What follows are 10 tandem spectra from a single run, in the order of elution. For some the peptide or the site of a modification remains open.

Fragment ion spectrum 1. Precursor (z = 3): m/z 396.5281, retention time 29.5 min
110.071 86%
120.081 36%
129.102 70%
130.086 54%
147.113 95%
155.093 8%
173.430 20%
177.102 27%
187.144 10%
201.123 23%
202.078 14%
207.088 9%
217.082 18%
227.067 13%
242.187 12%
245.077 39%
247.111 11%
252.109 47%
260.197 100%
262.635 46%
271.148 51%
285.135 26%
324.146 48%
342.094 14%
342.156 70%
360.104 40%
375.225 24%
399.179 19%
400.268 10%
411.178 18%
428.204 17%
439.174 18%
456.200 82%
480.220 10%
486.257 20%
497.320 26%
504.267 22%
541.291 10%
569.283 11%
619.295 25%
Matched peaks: 147.113: y(1) +K, 260.197: y(2) +I, 375.225: y(3) +D, 504.267: y(4) +E, 619.295: y(5) +D, 342.156: b(3) +GFH, 456.200: b(4) +N, 569.283: b(5) +I, 129.102: y(1)-H2O, 130.086: y(1)-NH3, 242.187: y(2)-H2O, 486.257: y(4)-H2O, 324.146: b(3)-H2O, 439.174: b(4)-NH3, 177.102: a(2), 428.204: a(4), 541.291: a(5), 217.082: int(DE-CO), 227.067: int(DE-H2O), 245.077: int(DE), 252.109: int(HN), 285.135: int(FH), 342.094: int(DED-H2O), 360.104: int(DED), 399.179: int(FHN), 480.220: int(HNID), 110.071: imm. H, 120.081: imm. F
What it could be: {"GFHNIDEDIK": 0.99}
Calculated monoisotopic mass: 1186.5619 Da
Precursor mass error: +0.5 ppm
Share of listed intensity explained: 81%
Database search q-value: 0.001
Stretches of unproven order: G1-H3

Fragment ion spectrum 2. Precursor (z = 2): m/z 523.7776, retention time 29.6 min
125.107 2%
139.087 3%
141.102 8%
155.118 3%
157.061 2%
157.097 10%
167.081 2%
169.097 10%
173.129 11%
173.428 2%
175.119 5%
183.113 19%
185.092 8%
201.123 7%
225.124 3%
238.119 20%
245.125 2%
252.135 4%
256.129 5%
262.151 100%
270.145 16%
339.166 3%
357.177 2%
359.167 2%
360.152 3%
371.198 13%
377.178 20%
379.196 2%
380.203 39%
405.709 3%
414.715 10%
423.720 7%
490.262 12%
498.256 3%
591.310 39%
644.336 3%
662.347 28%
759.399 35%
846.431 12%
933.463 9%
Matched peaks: 175.119: y(1) +R, 262.151: y(2) +S, 846.431: y(7), 423.720: y(7)²⁺, 933.463: y(8) +S, 201.123: b(2) +LS, 245.125: y(2)-NH3, 414.715: y(7)-H2O²⁺, 183.113: b(2)-H2O, 173.129: a(2)
What it could be: {"LSLEQDVSR": 0.20, "QELVDSLSR": 0.05}

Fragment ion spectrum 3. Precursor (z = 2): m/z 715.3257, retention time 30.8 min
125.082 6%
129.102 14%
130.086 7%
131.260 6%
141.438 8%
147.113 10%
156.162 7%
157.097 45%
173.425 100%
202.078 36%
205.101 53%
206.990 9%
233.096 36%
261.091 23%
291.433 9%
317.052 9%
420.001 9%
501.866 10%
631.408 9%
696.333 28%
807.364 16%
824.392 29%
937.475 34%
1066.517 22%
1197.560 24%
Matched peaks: 147.113: y(1) +K, 696.333: y(6), 824.392: y(7) +Q, 937.475: y(8) +I, 1066.517: y(9) +E, 1197.560: y(10) +M, 233.096: b(2) +TM, 129.102: y(1)-H2O, 130.086: y(1)-NH3, 807.364: y(7)-NH3, 205.101: a(2), 261.091: int(ME)
What it could be: {"TMMEIQSNNAYK": 0.99}
Calculated monoisotopic mass: 1428.6377 Da
Precursor mass error: -0.6 ppm
Share of listed intensity explained: 53%
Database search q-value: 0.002
Protein's organism: Salmo salar
Stretches of unproven order: T1-M2, S7-Y11

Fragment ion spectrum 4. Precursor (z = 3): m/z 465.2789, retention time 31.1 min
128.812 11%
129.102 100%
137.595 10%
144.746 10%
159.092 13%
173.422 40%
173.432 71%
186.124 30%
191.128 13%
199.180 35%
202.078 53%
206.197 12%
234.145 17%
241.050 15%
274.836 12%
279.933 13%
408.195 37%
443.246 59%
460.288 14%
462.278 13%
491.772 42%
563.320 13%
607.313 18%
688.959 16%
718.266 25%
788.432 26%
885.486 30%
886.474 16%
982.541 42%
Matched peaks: 234.145: y(2) +SK, 788.432: y(7), 885.486: y(8) +P, 443.246: y(8)²⁺, 982.541: y(9) +P, 491.772: y(9)²⁺, 129.102: y(1)-H2O, 199.180: a(2), 563.320: int(PPPTAV), 159.092: imm. W
What it could be: {"ILGKPPPTAVWSK": 0.85}
Calculated monoisotopic mass: 1392.8129 Da
Precursor mass error: +1.4 ppm
Share of listed intensity explained: 47%
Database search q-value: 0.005
Stretches of unproven order: I1-K4, P7-W11, S12-K13

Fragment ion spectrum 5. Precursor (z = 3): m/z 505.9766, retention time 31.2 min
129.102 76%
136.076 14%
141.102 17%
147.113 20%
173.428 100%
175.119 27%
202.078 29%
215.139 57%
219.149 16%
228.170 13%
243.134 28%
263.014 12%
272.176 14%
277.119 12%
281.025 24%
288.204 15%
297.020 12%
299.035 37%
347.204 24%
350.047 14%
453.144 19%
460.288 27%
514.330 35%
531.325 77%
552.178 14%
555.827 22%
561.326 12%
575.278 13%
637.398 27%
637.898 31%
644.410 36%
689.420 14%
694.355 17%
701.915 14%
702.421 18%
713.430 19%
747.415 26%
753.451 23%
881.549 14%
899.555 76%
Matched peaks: 147.113: y(1) +K, 561.326: y(5), 689.420: y(6) +K, 899.555: y(8) +PI, 514.330: y(9)²⁺ +K, 637.398: y(11)²⁺ +FV, 701.915: y(12)²⁺ +E, 243.134: b(2) +LE, 129.102: y(1)-H2O, 228.170: y(2)-H2O, 881.549: y(8)-H2O, 215.139: a(2), 637.898: y(11)²⁺ isotope, 702.421: y(12)²⁺ isotope
What it could be: {"LEFVKPIKDVTVK": 0.98}
Calculated monoisotopic mass: 1514.9072 Da
Precursor mass error: +0.5 ppm
Share of listed intensity explained: 40%
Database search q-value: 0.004
Protein's organism: Salmo salar
Stretches of unproven order: F3-V4, P6-I7, D9-V12

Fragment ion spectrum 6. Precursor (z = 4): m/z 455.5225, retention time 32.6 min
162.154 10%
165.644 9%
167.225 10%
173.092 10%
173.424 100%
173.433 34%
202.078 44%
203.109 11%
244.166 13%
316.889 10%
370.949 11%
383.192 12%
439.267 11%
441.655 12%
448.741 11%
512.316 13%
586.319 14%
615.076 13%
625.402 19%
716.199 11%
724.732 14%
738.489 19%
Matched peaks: 244.166: y(2) +PK, 625.402: y(6), 738.489: y(7) +L, 512.316: y(10)²⁺ +ADV, 586.319: b(6), 439.267: b(5)-H2O, 383.192: int(PADV)
What it could be: {"AGSKIELPADVLGKPVPK": 0.90}
Calculated monoisotopic mass: 1818.0615 Da
Precursor mass error: -0.3 ppm
Share of listed intensity explained: 25%
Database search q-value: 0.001
Protein's organism: Salmo salar
Stretches of unproven order: A1-E6, L7-P8, A9-V11, G13-V16, P17-K18

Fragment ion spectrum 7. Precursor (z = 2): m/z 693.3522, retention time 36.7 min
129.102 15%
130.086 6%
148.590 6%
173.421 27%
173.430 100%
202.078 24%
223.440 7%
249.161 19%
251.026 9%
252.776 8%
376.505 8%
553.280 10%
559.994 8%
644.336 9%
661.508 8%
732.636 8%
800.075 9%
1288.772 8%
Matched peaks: none
What it could be: unknown

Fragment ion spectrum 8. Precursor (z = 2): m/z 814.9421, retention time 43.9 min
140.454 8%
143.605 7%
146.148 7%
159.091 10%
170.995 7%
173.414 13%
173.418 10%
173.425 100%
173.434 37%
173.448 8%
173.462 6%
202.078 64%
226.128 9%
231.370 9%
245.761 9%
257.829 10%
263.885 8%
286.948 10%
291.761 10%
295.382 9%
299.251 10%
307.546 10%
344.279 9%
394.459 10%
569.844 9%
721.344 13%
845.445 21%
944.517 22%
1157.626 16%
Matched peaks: 845.445: y(7), 944.517: y(8) +V, 1157.626: y(10) +NV, 159.091: imm. W
What it could be: {"LAWTNVVSELQVNR": 0.60}

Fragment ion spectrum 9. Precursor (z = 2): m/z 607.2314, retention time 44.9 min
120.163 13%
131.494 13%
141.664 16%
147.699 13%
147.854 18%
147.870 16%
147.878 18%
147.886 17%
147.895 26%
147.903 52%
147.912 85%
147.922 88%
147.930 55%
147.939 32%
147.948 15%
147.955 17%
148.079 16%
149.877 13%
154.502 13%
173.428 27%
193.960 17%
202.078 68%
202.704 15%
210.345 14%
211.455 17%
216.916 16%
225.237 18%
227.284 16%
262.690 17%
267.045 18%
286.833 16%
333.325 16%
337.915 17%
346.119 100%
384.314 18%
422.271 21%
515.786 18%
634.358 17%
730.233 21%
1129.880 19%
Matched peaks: none
What it could be: no confident match

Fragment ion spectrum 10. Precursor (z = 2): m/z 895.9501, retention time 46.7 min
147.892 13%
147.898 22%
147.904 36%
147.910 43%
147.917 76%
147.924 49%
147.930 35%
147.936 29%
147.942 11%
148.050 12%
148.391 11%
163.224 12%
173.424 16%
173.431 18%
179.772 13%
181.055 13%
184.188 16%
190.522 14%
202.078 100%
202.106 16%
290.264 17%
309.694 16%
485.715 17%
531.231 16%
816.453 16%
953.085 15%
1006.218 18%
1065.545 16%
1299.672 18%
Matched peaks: none
What it could be: none found

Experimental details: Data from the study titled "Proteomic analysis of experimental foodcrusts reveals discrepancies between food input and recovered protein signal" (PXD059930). Enzyme: trypsin. Which instrument and fragmentation? Orbitrap Fusion and HCD.